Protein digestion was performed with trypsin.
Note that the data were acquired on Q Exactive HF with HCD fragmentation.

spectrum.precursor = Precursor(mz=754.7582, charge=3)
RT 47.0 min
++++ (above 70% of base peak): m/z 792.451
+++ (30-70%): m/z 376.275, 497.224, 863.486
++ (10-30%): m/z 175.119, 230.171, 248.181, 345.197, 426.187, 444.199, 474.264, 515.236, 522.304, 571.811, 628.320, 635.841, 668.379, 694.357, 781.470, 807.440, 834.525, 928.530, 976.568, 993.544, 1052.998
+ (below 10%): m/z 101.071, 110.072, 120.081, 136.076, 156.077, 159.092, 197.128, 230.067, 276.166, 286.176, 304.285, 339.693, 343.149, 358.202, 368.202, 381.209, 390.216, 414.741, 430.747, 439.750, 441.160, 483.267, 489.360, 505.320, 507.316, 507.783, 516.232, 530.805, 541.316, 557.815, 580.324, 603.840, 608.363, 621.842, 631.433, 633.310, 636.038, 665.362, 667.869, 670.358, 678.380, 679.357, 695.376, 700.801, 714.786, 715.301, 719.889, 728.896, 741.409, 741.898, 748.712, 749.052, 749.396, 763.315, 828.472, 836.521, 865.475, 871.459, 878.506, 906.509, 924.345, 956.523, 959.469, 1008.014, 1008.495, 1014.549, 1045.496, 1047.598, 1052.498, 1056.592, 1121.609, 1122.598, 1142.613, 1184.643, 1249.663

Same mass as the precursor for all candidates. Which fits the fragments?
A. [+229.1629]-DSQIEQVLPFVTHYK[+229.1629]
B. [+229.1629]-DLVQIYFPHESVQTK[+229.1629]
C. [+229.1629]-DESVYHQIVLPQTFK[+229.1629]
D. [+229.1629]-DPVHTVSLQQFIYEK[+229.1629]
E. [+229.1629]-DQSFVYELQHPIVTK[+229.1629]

D fits best. Matched b and y ions per candidate: 3 for A, 2 for B, 2 for C, 18 for D and 2 for E.

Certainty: 0.99
Peaks accounted for: 376.275 -> y1; 668.379 -> y3; 230.171 -> intact tag; 781.470 -> y4; 474.264 -> b7-H2O^2+; 928.530 -> y5; 345.197 -> b1; 483.267 -> b7^2+; 505.320 -> y2; 667.869 -> b10^2+; 390.216 -> b5^2+; 603.840 -> b9^2+; 101.071 -> Imm-Q; 1056.592 -> y6; 381.209 -> b5-H2O^2+; 530.805 -> b8-H2O^2+; 339.693 -> b4^2+; 110.072 -> Imm-H; 136.076 -> Imm-Y; 541.316 -> b3; 120.081 -> Imm-F; 678.380 -> b4; 430.747 -> b6-H2O^2+; 741.409 -> b11^2+; 878.506 -> b6; 1184.643 -> y7; 439.750 -> b6^2+